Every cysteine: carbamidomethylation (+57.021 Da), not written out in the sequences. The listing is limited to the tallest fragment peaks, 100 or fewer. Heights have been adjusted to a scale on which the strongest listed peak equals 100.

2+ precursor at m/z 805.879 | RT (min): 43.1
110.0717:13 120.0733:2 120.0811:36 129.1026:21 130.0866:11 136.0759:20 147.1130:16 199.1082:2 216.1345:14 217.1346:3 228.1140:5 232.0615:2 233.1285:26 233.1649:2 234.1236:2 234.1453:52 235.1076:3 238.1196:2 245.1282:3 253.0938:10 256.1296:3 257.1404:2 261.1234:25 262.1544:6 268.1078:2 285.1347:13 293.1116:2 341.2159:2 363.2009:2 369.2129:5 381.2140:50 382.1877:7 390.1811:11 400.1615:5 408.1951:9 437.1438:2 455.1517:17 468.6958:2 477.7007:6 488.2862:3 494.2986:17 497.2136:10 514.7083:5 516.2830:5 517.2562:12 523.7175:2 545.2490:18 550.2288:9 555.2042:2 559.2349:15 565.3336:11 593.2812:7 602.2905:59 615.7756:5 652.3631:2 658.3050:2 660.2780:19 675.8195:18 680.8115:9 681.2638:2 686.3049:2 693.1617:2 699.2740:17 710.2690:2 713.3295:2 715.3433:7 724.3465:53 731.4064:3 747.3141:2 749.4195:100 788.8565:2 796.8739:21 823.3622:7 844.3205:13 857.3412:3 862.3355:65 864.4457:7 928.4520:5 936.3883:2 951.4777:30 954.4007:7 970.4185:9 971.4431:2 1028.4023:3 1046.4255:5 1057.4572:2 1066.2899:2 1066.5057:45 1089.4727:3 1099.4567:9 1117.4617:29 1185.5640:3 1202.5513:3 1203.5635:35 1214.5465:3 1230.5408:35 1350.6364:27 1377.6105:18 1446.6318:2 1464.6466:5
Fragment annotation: y1 +K (147.1130), y2 +S (234.1453), y3 +F (381.2140), y4 +L (494.2986), y5 +A (565.3336), y6 +S (652.3631), y7 +P (749.4195), y8 +D (864.4457), y9 +S (951.4777), y10 +D (1066.5057), y11 +H (1203.5635), y11++ (602.2905), y12 +F (1350.6364), y12++ (675.8195), y13++ +P (724.3465), b2 +YP (261.1234), b3 +F (408.1951), b4 +H (545.2490), b5 +D (660.2780), b6 +S (747.3141), b7 +D (862.3355), b9 +PS (1046.4255), b9++ (523.7175), b10 +A (1117.4617), b10++ (559.2349), b11 +L (1230.5408), b11++ (615.7756), b12 +F (1377.6105), b13 +S (1464.6466), y1-H2O (129.1026), y1-NH3 (130.0866), y2-H2O (216.1345), y3-H2O (363.2009), y7-H2O (731.4064), y11-H2O (1185.5640), y11-H2O++ (593.2812), y13-H2O++ (715.3433), b3-H2O (390.1811), b7-H2O (844.3205), b9-H2O (1028.4023), b9-H2O++ (514.7083), b10-H2O (1099.4567), b10-H2O++ (550.2288), b13-H2O (1446.6318), a2 (233.1285), a4 (517.2562), a11 (1202.5513), parent-H2O++ (796.8739), internal PF-CO (217.1346), internal FS (235.1076), internal PSA-H2O (238.1196), internal PF (245.1282), internal HD (253.0938), internal PSA (256.1296), internal FH-CO (257.1404), internal FH (285.1347), internal PSAL (369.2129), internal PFH (382.1877), internal FHD (400.1615), internal HDSD (455.1517), internal PFHD (497.2136), internal PSALF (516.2830), internal PFHDSD (699.2740), immonium H (110.0717), immonium F (120.0811), immonium Y (136.0759)
Putative peptide: YPFHDSDPSALFSK
Conf.: high, 99%
Not ruled out: nothing close
Modified residues: none
Chemical formula: C75H103N17O23
Calculated mass: 1609.7413 Da
Matched intensity: 91%
Bond coverage: 13 of 13
Organism: Homo sapiens
Residues whose order the peaks leave open: none

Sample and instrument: Sample species: Homo sapiens. Digestion of the proteins employed trypsin. Fragmented by HCD.